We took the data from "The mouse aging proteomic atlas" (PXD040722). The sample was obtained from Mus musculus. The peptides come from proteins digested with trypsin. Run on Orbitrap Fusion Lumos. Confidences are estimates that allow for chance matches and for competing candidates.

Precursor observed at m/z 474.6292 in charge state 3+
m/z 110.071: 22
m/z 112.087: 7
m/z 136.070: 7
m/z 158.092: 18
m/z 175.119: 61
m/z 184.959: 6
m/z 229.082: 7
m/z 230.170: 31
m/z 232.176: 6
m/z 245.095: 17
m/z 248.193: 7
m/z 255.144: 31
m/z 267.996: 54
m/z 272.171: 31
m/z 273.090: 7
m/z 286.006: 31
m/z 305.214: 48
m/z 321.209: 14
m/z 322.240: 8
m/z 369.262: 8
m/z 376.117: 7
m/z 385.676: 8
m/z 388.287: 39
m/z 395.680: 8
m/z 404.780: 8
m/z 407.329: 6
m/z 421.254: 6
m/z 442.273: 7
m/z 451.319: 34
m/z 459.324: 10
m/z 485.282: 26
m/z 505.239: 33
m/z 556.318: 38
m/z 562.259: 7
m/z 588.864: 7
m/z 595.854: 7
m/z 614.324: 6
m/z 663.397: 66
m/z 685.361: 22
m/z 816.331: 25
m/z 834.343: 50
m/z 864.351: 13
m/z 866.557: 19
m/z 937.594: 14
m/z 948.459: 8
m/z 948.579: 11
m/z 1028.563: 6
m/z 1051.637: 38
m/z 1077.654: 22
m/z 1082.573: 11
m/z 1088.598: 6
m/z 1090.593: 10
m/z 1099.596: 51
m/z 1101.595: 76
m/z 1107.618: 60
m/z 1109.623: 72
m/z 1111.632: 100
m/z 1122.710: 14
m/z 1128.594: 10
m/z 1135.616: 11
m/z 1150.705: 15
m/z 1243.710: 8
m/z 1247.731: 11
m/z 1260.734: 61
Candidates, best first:
1. (tmtpro)-K(tmtpro)AENVPR (confidence 0.99)
PTMs: a TMTpro tag on the N-terminus and a TMTpro tag on K1; Calculated mass: 1420.8647 Da; Precursor mass error: +0.7 ppm; Backbone bonds with an ion: 6 of 6; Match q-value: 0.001; Source protein: Rho guanine nucleotide exchange factor 11 (Arhgef11, Q68FM7); Location: 656-662; Organism: Mus musculus; Order not fixed by the main ion series: none
Annotation: y1 (175.119) | whole tag (305.214) | b4 (1051.637) | y2-NH3 (255.144) | y2 (272.171) | y4 (485.282) | y6 (685.361) | y1-NH3 (158.092) | b5 (1150.705) | a5 (1122.710) | b3 (937.594) | b1++ (369.262) | b2++ (404.780) | imm. R-NH3 (112.087) | y5 (614.324)